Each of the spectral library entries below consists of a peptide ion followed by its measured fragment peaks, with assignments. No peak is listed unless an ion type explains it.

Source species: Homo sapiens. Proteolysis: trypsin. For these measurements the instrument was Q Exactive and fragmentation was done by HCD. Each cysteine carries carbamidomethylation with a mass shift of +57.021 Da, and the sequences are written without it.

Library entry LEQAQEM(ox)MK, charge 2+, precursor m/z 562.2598
215.139|999 a2 / 753.325|624 y6 / 243.134|468 b2 / 881.383|446 y7 /
864.357|402 y7-NH3 / 432.190|389 y7-H2O 2+ / 689.327|371 y6-CH4SO / 817.385|349 y7-CH4SO /
101.071|316 Imm-Q / 554.230|303 y4 / 682.288|277 y5 / 425.188|220 y3 /
665.261|193 y5-NH3 / 311.134|173 internal-EQA-H2O / 1010.426|172 y8 / 240.098|169 internal-EQ-H2O /
147.113|146 y1 / 863.372|138 y7-H2O / 371.192|134 b3 / 129.102|123 y1-H2O /
946.427|122 y8-CH4SO / 278.153|121 y2 / 102.055|115 Imm-E / 618.290|106 y5-CH4SO /
258.108|104 internal-EQ / 490.232|97 y4-CH4SO / 200.103|87 internal-QA / 992.414|84 y8-H2O /
130.086|78 y1-NH3 / 536.220|77 y4-H2O / 664.279|72 y5-H2O / 361.190|66 y3-CH4SO /
329.145|54 internal-EQA / 332.643|44 y5-H2O 2+ / 328.162|39 internal-QAQ / 172.108|37 internal-QA-CO /
405.142|36 internal-QEM(ox) / 277.085|34 internal-EM(ox) / 736.300|31 y6-NH3 / 341.647|31 y5 2+ /
442.229|31 b4
Probability correct: 0.95

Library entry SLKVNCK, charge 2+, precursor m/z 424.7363
129.102|999 y1-H2O / 173.128|993 a2 / 648.348|681 y5 / 520.254|544 y4 /
324.678|272 y5 2+ / 421.185|265 y3 / 307.143|197 y2 / 316.164|162 y5-NH3 2+ /
381.219|121 y6 2+ / 147.113|106 y1 / 201.123|102 b2 / 130.086|80 y1-NH3 /
428.286|71 b4 / 404.159|66 y3-NH3 / 631.321|60 y5-NH3 / 275.080|58 internal-NC /
133.043|43 Imm-C(cam) / 503.226|43 y4-NH3 / 416.225|39 parent-NH3 2+ / 289.132|38 y2-H2O /
502.243|37 y4-H2O / 101.107|30 Imm-K / 415.726|29 parent-H2O 2+ / 374.149|28 internal-VNC /
542.329|27 b5 / 342.212|26 internal-KVN / 242.186|24 internal-LK / 214.118|14 internal-VN /
410.275|12 b4-H2O / 761.434|10 y6
Probability correct: 0.99

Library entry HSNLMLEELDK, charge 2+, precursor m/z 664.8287
110.071|999 Imm-H / 1191.589|382 y10 / 225.098|363 b2 / 655.822|355 parent-H2O 2+ /
262.139|273 y2 / 1104.557|228 y9 / 147.112|212 y1 / 954.432|184 b8 /
129.102|162 y1-H2O / 583.264|151 b5 / 825.389|144 b7 / 375.223|141 y3 /
877.431|136 y7 / 504.265|131 y4 / 746.391|127 y6 / 452.224|127 b4 /
130.086|119 y1-NH3 / 696.348|118 b6 / 990.514|95 y8 / 633.307|85 y5 /
936.422|77 b8-H2O / 197.103|69 a2 / 339.141|69 b3 / 1182.542|67 b10 /
102.055|64 Imm-E / 315.166|55 internal-SNL / 1067.517|51 b9 / 424.229|48 a4 /
807.378|47 b7-H2O / 321.130|44 b3-H2O / 244.129|44 y2-H2O / 678.337|42 b6-H2O /
1164.535|41 b10-H2O / 372.176|40 internal-LEE / 486.256|38 y4-H2O / 243.134|33 internal-LE /
259.092|31 internal-EE / 565.254|31 b5-H2O / 937.414|30 b8-NH3 / 1173.576|28 y10-H2O /
1049.504|26 b9-H2O / 1087.534|25 y9-NH3 / 446.205|25 internal-SNLM / 555.272|24 a5 /
615.295|23 y5-H2O / 503.216|22 internal-MLEE / 245.113|22 y2-NH3 / 359.173|22 internal-NLM /
434.213|20 b4-H2O
Probability correct: 0.99

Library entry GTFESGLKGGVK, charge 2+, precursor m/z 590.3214
120.081|999 Imm-F / 745.454|943 y8 / 874.497|562 y9 / 511.286|369 y10 2+ /
288.134|361 b3-H2O / 658.423|350 y7 / 1021.565|301 y10 / 129.102|262 y1-H2O /
360.223|214 y4 / 277.118|211 internal-FE / 147.113|207 y1 / 249.123|200 internal-TF /
856.487|154 y9-H2O / 488.318|143 y5 / 131.081|143 a2 / 581.315|126 parent-H2O 2+ /
159.076|124 b2 / 274.103|119 internal-ESG / 130.086|117 y1-NH3 / 373.231|105 y8 2+ /
428.747|99 y9-H2O 2+ / 437.753|86 y9 2+ / 561.810|81 y11 2+ / 256.092|79 internal-ESG-H2O /
221.128|73 internal-TF-CO / 601.402|67 y6 / 342.213|57 y4-H2O / 727.444|48 y8-H2O /
934.459|46 b10 / 306.144|46 b3 / 502.281|42 y10-H2O 2+ / 1033.532|40 b11 /
387.186|40 internal-ESGL / 435.187|38 b4 / 417.176|36 b4-H2O / 364.149|32 internal-FES /
407.192|31 a4 / 141.066|31 b2-H2O / 303.202|27 y3 / 1003.557|24 y10-H2O /
102.055|23 Imm-E / 674.313|23 b7-H2O / 1005.534|23 a11 / 186.123|23 internal-KG
Probability correct: 0.99

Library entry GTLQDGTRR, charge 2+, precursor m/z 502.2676
245.148|999 y4 2+ / 175.119|487 y1 / 493.261|409 parent-H2O 2+ / 587.288|394 y5-NH3 /
715.347|363 y6-NH3 / 489.288|360 y4 / 254.150|287 b3-H2O / 423.232|253 y7 2+ /
472.262|213 y4-NH3 / 829.416|177 b8 / 159.076|146 b2 / 828.430|134 y7-NH3 /
112.087|132 Imm-R-NH3 / 242.150|126 internal-LQ / 366.690|120 y6 2+ / 131.081|116 a2 /
604.315|100 y5 / 473.756|89 y8 2+ / 414.719|81 y7-NH3 2+ / 515.245|77 b5 /
714.363|77 y6-H2O / 101.071|73 Imm-Q / 357.176|72 internal-LQD / 244.093|60 internal-QD /
732.372|59 y6 / 187.144|53 internal-TL-CO / 586.305|49 y5-H2O / 406.206|45 b8-H2O 2+ /
302.661|43 y5 2+ / 801.420|40 a8 / 497.235|35 b5-H2O / 315.177|35 internal-GTR /
272.160|33 b3 / 811.404|30 b8-H2O / 141.066|28 b2-H2O / 215.139|27 internal-TL /
471.279|26 y4-H2O / 314.193|26 y2-NH3 / 400.218|24 b4 / 382.207|24 b4-H2O
Probability correct: 0.99

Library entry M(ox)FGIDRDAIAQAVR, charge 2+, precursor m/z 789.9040
757.905|999 parent-CH4SO 2+ / 500.287|87 y9 2+ / 175.119|45 y1 / 728.440|34 y7 /
780.900|23 parent-H2O 2+ / 787.371|22 b7-CH4SO / 716.387|16 y13 2+ / 1267.672|16 y12-NH3 /
843.470|14 y8 / 544.321|14 y5 / 1097.569|14 y10-NH3 / 1340.693|13 b13-CH4SO /
642.847|13 y12 2+ / 851.370|11 b7
Probability correct: 0.99